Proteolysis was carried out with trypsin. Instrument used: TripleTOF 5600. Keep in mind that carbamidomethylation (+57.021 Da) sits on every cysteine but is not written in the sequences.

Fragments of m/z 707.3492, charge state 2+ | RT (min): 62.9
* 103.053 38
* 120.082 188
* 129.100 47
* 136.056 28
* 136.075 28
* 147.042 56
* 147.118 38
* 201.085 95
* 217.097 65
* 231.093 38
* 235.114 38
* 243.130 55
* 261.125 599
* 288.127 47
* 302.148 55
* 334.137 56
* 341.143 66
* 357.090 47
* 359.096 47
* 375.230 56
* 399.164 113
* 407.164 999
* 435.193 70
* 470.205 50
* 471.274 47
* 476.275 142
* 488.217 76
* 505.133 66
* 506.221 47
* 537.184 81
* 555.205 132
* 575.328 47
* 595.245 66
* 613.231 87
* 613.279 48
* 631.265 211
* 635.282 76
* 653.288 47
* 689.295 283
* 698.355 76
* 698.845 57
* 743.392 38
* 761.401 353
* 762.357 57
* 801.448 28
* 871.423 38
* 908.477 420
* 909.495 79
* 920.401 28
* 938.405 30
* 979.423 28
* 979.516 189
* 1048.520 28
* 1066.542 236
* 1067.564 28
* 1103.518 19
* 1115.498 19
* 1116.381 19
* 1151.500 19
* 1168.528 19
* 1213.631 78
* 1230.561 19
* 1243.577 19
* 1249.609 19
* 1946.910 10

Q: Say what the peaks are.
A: 120.082: imm F, 201.085: b2, 375.230: y3, 435.193: b4, 476.275: y4, 488.217: b5-H2O, 506.221: b5, 635.282: b6-H2O, 653.288: b6, 698.355: p-H2O++, 698.845: p-NH3++, 743.392: y7-H2O, 761.401: y7, 908.477: y8, 920.401: b9-H2O, 979.516: y9, 1048.520: y10-H2O, 1066.542: y10, 1168.528: b11, 1213.631: y11

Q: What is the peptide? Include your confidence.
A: {"EAFSAFGEVTEVK": 0.99}